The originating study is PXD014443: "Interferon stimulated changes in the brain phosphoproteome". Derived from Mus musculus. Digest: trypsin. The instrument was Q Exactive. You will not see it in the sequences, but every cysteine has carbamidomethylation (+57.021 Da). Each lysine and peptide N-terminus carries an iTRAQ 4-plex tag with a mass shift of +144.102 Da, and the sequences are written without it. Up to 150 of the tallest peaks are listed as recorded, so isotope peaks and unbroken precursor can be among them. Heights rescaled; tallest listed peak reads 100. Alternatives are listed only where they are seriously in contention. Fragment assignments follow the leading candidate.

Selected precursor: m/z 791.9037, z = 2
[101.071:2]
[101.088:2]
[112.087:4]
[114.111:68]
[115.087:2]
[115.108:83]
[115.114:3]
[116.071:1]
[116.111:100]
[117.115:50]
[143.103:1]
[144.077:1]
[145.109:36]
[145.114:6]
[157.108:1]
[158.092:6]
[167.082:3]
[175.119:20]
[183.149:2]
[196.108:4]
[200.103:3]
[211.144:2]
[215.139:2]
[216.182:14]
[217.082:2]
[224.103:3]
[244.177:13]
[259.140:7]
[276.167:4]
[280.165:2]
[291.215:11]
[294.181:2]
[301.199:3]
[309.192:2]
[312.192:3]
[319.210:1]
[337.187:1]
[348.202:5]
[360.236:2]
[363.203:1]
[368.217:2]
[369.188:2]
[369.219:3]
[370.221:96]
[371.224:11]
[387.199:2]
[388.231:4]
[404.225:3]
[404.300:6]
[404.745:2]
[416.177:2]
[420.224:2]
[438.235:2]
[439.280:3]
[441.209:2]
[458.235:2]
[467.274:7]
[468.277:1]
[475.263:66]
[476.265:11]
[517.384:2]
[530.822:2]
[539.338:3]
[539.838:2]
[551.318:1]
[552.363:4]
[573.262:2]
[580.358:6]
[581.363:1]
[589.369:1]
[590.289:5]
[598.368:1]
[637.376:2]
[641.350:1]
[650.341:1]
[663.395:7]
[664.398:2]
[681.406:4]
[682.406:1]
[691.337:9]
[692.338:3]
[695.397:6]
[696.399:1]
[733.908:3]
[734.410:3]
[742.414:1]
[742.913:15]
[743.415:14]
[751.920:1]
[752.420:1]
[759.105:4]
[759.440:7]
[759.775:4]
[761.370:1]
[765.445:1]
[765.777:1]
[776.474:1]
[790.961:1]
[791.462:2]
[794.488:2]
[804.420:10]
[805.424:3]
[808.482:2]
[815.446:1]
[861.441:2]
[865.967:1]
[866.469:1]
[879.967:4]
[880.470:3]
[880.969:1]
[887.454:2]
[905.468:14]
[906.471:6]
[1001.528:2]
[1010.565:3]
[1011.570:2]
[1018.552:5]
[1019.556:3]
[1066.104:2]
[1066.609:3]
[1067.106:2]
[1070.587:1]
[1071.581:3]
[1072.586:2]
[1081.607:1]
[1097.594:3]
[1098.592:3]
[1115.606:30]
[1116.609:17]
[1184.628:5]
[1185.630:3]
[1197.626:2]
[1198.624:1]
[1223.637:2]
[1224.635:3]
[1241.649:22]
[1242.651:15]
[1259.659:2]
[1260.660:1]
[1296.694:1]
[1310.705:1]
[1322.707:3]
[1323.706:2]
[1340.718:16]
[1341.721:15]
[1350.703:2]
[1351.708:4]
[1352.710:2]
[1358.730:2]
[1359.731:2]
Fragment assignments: 175.119 [y1+ +R]; 276.167 [y2+ +T]; 404.225 [y3+ +Q]; 475.263 [y4+ +A]; 590.289 [y5+ +D]; 691.337 [y6+ +T]; 804.420 [y7+ +L]; 905.468 [y8+ +T]; 1018.552 [y9+ +L]; 1115.606 [y10+ +P]; 244.177 [b1+ +V]; 301.199 [b2+ +G]; 157.108 [y1-H2O+]; 158.092 [y1-NH3+]; 259.140 [y2-NH3+]; 387.199 [y3-NH3+]; 458.235 [y4-NH3+]; 573.262 [y5-NH3+]; 887.454 [y8-H2O+]; 1001.528 [y9-NH3+]; 1097.594 [y10-H2O+]; 1184.628 [y11-H3PO4+]; 1241.649 [y12-H3PO4+]; 370.221 [b3-H3PO4+]; 467.274 [b4-H3PO4+]; 580.358 [b5-H3PO4+]; 681.406 [b6-H3PO4+]; 761.370 [b6-H2O+]; 794.488 [b7-H3PO4+]; 1010.565 [b9-H3PO4+]; 1081.607 [b10-H3PO4+]; 1310.705 [b12-H3PO4+]; 216.182 [a1+]; 742.913 [precursor-H3PO4++]; 183.149 [int PL-CO]; 200.103 [int AQ]; 211.144 [int PL]; 215.139 [int LT]; 217.082 [int TD]; 294.181 [int PLT-H2O]; 312.192 [int PLT]; 416.177 [int TDAQ]; 641.350 [int PLTLTD]; 101.071 [imm. Q]; 112.087 [imm. R-NH3]; 145.109 [cleaved tag]; 114.111 [tag reporter]; 115.108 [tag reporter]; 115.114 [tag reporter]; 116.111 [tag reporter]; 117.115 [tag reporter]; 371.224 [b3-H3PO4+ iso1]; 468.277 [b4-H3PO4+ iso1]; 476.265 [y4+ iso1]; 581.363 [b5-H3PO4+ iso1]; 682.406 [b6-H3PO4+ iso1]; 692.338 [y6+ iso1]; 743.415 [precursor-H3PO4++ iso1]; 805.424 [y7+ iso1]; 906.471 [y8+ iso1]; 1011.570 [b9-H3PO4+ iso1]; 1019.556 [y9+ iso1]; 1098.592 [y10-H2O+ iso1]; 1116.609 [y10+ iso1]; 1185.630 [y11-H3PO4+ iso1]; 1242.651 [y12-H3PO4+ iso1]
Peptide call: VGS[Phospho]PLTLTDAQTR [0.99]
Molecular formula: C61[13C]3H112N18[15N]O25P
Calculated monoisotopic mass: 1581.7885 Da
Precursor mass error: +2.7 ppm
Explained intensity: 78%
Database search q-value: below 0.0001
Protein: Plakophilin-4 (Pkp4, Q68FH0)
Location: 311-323
Order not shown by the fragments: none